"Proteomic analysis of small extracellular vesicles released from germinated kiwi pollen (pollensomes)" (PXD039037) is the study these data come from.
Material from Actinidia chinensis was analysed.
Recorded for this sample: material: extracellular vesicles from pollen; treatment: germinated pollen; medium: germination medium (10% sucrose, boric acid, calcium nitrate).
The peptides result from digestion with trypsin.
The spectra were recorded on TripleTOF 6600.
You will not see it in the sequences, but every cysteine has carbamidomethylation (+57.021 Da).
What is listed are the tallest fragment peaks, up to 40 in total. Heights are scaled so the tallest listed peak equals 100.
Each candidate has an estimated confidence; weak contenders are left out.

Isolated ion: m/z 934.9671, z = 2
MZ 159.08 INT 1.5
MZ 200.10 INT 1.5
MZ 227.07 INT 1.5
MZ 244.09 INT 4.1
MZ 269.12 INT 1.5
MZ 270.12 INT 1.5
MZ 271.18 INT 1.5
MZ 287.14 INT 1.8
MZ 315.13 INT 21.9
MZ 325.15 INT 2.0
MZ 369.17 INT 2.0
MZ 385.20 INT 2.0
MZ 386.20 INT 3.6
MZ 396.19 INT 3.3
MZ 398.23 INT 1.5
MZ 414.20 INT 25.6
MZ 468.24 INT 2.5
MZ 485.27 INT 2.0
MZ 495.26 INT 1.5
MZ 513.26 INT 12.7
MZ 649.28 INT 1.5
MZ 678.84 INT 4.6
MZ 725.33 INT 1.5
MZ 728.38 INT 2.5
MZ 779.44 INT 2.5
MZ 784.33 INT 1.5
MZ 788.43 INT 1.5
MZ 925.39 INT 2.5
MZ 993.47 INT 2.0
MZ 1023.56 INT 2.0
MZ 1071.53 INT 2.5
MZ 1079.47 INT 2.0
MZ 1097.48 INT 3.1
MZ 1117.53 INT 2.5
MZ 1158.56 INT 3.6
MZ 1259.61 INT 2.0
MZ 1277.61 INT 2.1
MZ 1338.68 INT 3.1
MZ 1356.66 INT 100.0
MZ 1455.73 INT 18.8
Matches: {"DAGAVVPTSYEAFETAIK": 0.90}
Chemical formula: C84H129N19O29; Monoisotopic mass: 1867.9204 Da; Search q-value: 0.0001; Source protein: ATP citrate synthase (CEY00_Acc24552, A0A2R6PVX1); Order taken from the database: D1-G3, Y10-K18
Fragment ions:
MZ 159.08 INT 1.5 a2
MZ 200.10 INT 1.5 internal-AGA
MZ 227.07 INT 1.5 ?
MZ 244.09 INT 4.1 b3
MZ 269.12 INT 1.5 ?
MZ 270.12 INT 1.5 ?
MZ 271.18 INT 1.5 ?
MZ 287.14 INT 1.8 ?
MZ 315.13 INT 21.9 b4
MZ 325.15 INT 2.0 ?
MZ 369.17 INT 2.0 ?
MZ 385.20 INT 2.0 internal-VPTS
MZ 386.20 INT 3.6 a5
MZ 396.19 INT 3.3 ?
MZ 398.23 INT 1.5 ?
MZ 414.20 INT 25.6 b5
MZ 468.24 INT 2.5 ?
MZ 485.27 INT 2.0 ?
MZ 495.26 INT 1.5 b6-H2O
MZ 513.26 INT 12.7 b6
MZ 649.28 INT 1.5 internal-PTSYEA
MZ 678.84 INT 4.6 y12 2+
MZ 725.33 INT 1.5 ?
MZ 728.38 INT 2.5 y13 2+
MZ 779.44 INT 2.5 ?
MZ 784.33 INT 1.5 ?
MZ 788.43 INT 1.5 ?
MZ 925.39 INT 2.5 ?
MZ 993.47 INT 2.0 ?
MZ 1023.56 INT 2.0 ?
MZ 1071.53 INT 2.5 y9
MZ 1079.47 INT 2.0 ?
MZ 1097.48 INT 3.1 ?
MZ 1117.53 INT 2.5 ?
MZ 1158.56 INT 3.6 y10
MZ 1259.61 INT 2.0 y11
MZ 1277.61 INT 2.1 ?
MZ 1338.68 INT 3.1 ?
MZ 1356.66 INT 100.0 y12
MZ 1455.73 INT 18.8 y13